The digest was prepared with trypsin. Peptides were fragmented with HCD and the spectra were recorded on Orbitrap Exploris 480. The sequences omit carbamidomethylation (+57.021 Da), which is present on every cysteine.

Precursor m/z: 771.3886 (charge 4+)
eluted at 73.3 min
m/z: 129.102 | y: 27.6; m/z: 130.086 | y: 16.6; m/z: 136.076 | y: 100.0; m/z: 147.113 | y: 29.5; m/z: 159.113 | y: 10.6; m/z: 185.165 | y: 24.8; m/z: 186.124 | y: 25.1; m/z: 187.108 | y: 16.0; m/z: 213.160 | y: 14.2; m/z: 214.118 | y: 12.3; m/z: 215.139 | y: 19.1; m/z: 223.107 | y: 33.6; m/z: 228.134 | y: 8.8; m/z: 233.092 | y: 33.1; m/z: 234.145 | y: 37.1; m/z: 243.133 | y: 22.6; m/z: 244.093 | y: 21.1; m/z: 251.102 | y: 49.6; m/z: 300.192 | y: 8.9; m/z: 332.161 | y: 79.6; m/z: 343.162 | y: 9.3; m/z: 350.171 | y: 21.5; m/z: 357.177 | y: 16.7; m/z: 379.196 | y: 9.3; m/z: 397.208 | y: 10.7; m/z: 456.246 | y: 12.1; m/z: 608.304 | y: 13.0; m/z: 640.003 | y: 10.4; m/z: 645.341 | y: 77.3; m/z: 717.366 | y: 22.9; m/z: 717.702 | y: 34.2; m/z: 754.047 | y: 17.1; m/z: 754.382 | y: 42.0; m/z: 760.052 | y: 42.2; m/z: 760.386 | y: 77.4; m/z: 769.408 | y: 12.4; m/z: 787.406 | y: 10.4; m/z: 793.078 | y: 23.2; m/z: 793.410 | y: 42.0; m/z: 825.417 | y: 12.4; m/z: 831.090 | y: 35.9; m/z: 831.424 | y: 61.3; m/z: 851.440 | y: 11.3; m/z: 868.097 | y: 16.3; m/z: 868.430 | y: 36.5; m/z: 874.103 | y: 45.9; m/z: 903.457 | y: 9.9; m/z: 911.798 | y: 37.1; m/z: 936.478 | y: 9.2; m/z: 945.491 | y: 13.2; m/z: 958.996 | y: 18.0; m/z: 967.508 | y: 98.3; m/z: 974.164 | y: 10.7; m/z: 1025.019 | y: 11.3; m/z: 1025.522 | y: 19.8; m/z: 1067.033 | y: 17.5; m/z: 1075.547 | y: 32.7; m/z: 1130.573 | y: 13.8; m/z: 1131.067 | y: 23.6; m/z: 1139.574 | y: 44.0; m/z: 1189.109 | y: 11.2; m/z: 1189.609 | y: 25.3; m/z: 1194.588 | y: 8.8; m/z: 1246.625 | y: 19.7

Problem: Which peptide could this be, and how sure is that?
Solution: YSVLENVQTDPTSLRATRDNITPNYSK (0.99)

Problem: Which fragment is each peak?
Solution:
ion	m/z
y1	147.113
y2	234.145
y3	397.208
y5	608.304
y8	936.478
y17++	967.508
y17+++	645.341
y18++	1025.019
y19++	1075.547
y19+++	717.366
y20++	1139.574
y20+++	760.052
y21++	1189.109
y21+++	793.078
y22+++	831.090
y23+++	874.103
y24+++	911.798
b2	251.102
b3	350.171
b20++	1131.067
b20+++	754.382
y1-H2O	129.102
y1-NH3	130.086
y3-H2O	379.196
y17-NH3++	958.996
y19-NH3++	1067.033
y20-H2O++	1130.573
b2-H2O	233.092
b3-H2O	332.161
a2	223.107
int. SV-CO	159.113
int. VL-CO	185.165
int. NV-CO	186.124
int. SV	187.108
int. VL	213.160
int. NV	214.118
int. IT	215.139
int. VQ	228.134
int. LE	243.133
int. EN	244.093
int. SVL	300.192
int. ENV	343.162
int. LEN	357.177
int. VLEN	456.246
imm Y	136.076
y19+++ isotope	717.702
y20+++ isotope	760.386
y21+++ isotope	793.410
y22+++ isotope	831.424
y18++ isotope	1025.522
y21++ isotope	1189.609

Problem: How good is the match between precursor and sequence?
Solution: The mass error is -3.7 ppm, as the calculated m/z is 771.3915.